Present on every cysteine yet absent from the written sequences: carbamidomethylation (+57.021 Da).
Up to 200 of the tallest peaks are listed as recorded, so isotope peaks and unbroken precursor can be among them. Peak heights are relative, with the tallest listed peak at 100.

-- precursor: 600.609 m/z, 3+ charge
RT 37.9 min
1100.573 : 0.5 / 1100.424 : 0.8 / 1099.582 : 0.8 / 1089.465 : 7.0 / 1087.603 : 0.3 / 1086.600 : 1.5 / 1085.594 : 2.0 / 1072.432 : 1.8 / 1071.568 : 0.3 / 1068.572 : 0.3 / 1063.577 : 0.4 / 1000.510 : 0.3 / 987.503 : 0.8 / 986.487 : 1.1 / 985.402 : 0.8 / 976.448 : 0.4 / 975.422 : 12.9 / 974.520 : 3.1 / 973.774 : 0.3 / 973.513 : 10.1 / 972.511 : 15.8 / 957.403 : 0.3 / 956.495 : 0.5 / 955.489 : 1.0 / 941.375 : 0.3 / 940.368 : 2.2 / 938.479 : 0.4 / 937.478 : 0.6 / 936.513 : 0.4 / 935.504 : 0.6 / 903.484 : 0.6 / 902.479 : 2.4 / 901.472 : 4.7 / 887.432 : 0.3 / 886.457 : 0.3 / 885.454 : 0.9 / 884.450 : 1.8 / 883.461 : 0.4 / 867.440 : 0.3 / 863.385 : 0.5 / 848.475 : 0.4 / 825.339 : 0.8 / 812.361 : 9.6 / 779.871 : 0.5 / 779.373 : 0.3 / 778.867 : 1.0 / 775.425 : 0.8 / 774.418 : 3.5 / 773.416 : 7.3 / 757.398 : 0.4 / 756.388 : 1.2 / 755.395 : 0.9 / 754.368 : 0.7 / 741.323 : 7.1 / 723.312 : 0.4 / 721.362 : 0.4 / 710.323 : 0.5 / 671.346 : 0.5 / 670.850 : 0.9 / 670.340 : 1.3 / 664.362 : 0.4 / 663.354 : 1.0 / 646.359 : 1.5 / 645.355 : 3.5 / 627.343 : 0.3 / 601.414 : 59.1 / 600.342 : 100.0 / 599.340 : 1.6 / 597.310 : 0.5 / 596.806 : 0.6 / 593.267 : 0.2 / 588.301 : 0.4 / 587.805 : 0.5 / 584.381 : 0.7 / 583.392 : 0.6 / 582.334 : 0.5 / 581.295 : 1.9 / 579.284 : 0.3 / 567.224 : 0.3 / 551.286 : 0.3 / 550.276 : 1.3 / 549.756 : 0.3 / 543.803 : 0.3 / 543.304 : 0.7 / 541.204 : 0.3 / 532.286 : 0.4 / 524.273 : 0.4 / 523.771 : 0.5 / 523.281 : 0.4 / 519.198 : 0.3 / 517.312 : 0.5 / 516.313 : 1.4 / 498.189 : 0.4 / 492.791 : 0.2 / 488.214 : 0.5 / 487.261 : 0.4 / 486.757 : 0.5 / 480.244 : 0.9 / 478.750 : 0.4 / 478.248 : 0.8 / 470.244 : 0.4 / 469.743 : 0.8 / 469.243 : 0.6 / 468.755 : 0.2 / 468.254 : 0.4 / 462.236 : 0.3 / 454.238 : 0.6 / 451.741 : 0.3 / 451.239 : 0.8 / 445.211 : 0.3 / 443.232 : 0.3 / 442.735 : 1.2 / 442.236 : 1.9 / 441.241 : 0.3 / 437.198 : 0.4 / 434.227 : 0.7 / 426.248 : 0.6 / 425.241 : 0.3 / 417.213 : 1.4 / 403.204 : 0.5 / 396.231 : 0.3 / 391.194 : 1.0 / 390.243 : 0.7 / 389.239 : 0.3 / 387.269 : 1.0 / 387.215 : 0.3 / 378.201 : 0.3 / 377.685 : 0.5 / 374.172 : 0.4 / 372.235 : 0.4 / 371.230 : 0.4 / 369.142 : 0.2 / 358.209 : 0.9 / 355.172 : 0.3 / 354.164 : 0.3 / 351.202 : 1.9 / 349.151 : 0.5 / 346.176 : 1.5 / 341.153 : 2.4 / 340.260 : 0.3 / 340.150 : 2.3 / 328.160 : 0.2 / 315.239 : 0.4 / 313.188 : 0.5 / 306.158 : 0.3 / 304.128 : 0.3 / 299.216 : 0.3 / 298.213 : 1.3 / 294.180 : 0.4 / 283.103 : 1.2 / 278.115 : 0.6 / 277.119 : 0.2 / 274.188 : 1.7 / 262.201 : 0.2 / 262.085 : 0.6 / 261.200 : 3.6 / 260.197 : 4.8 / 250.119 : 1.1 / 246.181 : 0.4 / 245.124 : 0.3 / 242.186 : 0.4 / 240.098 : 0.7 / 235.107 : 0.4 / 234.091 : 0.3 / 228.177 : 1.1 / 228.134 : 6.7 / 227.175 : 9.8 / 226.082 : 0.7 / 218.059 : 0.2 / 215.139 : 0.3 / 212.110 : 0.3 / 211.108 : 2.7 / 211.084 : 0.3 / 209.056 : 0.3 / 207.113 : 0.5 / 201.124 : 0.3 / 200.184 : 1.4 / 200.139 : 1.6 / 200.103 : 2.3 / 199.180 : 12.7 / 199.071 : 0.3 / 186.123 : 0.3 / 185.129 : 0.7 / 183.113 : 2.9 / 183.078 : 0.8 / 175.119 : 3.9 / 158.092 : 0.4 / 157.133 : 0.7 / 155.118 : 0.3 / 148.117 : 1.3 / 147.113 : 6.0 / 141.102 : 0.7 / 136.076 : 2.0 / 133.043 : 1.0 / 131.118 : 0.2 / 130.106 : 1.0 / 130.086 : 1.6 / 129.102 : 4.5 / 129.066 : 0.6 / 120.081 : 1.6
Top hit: ENGCFEQSGKLFNNR, highly likely, 90%
Calculated mass: 1798.8057 Da
Share of listed intensity explained: 5%
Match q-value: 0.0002
Fragment assignments:
- 175.119: y1
- 403.204: y3
- 550.276: y4
- 663.354: y5
- 396.231: y6^2
- 848.475: y7
- 935.504: y8
- 468.254: y8^2
- 532.286: y9^2
- 596.806: y10^2
- 670.340: y11^2
- 778.867: y13^2
- 158.092: y1-NH3
- 523.281: y9-H2O^2
- 523.771: y9-NH3^2
- 587.805: y10-H2O^2
- 226.082: b2-H2O
- 283.103: b3-H2O
- 120.081: F immonium
- 133.043: C(cam) immonium
- 468.755: y8^2 isotope
- 524.273: y9-NH3^2 isotope
- 588.301: y10-H2O^2 isotope
- 597.310: y10^2 isotope
- 664.362: y5 isotope
- 779.373: y13^2 isotope
- 779.871: y13^2 2nd isotope
- 936.513: y8 isotope
Probably co-isolated: ILAQQEEIVR (2+), giving b2 227.175, y2 274.188, b3 298.213, y3 387.269, y4 516.313, y5 645.355, y6 773.416, y7 901.472, y8 972.511, y9 1085.594

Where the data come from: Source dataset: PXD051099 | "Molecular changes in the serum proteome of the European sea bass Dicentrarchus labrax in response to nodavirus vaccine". The sample was taken from Dicentrarchus labrax. Sample conditions: material: blood serum. Digest: trypsin. Recorded on Orbitrap Exploris 480.